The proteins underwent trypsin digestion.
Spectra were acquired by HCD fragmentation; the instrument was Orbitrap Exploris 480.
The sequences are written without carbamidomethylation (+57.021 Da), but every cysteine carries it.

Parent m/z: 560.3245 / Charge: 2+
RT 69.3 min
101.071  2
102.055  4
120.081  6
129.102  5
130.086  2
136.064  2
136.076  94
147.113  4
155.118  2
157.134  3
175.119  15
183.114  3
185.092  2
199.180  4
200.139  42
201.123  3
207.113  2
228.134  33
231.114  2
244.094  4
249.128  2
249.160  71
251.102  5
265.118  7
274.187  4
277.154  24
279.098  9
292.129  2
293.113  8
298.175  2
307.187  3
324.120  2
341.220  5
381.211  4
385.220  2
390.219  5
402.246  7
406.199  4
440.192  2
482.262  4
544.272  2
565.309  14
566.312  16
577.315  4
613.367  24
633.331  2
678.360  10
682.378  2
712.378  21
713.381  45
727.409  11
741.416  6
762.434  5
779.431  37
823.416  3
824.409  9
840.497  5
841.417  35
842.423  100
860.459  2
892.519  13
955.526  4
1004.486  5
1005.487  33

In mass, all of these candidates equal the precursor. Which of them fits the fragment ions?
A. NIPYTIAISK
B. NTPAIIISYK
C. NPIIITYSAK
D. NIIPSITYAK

D, sequence NIIPSITYAK.

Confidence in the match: secure, 99%
Assignments: y1-H2O at 129.102 | y1-NH3 at 130.086 | imm Y at 136.076 | y1 at 147.113 | a2 at 200.139 | y2-NH3 at 201.123 | b2 at 228.134 | y5^2 at 298.175 | b3 at 341.220 | y3 at 381.211 | y7^2 at 390.219 | y4 at 482.262 | y6 at 682.378 | y7 at 779.431 | y8 at 892.519 | b9-H2O at 955.526